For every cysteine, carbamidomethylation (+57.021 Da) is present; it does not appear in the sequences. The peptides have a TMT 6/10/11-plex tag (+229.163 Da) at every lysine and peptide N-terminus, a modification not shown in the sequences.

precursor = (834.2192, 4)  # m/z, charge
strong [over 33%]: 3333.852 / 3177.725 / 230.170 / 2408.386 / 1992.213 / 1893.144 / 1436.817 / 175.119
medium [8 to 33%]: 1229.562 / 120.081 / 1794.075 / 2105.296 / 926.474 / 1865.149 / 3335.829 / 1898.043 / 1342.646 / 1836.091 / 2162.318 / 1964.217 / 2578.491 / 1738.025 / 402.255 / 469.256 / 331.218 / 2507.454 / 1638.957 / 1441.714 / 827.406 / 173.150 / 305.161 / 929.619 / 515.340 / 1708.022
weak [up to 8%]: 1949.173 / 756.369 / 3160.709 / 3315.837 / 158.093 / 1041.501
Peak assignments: 175.119 y1 +R, 469.256 y3 +FF, 756.369 y6 +ASE, 827.406 y7 +A, 926.474 y8 +V, 1041.501 y9 +D, 1229.562 y11 +GM, 1342.646 y12 +I, 1441.714 y13 +V, 1898.043 y15 +KV, 331.218 b1 +T, 402.255 b2 +A, 515.340 b3 +I, 929.619 b5 +GK, 1436.817 b10, 1794.075 b11 +K, 1893.144 b12 +V, 1992.213 b13 +V, 2105.296 b14 +I, 2162.318 b15 +G, 2408.386 b17 +MD, 2507.454 b18 +V, 2578.491 b19 +A, 158.093 y1-NH3, 305.161 y2-NH3, 1865.149 a12, 1964.217 a13, 3333.852 p, 120.081 Imm-F, 230.170 tag ion
Proposed peptide: TAIGKAGYTDKVVIGMDVAASEFFR
How sure: 0.99
Modifications: only the fixed ones; Calculated monoisotopic mass: 3332.8411 Da; Intensity explained: 81%; Taxon: Homo sapiens

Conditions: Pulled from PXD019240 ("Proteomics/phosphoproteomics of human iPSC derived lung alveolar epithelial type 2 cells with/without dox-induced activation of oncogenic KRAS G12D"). Biological source: Homo sapiens. Sample conditions: strain: iPSC line with NKX2-1 GFP and SFTPC tdTomato reporters; material: iPSC-derived alveolar epithelial type 2 cells; genotype: doxycycline-inducible KRAS G12D in AAVS1; extract: whole proteome; tmt mix: doxycycline vs vehicle. Proteins were digested with trypsin. Spectra from Q Exactive HF-X. Processing: isotope clusters collapsed and converted to charge 1; other peaks left as measured.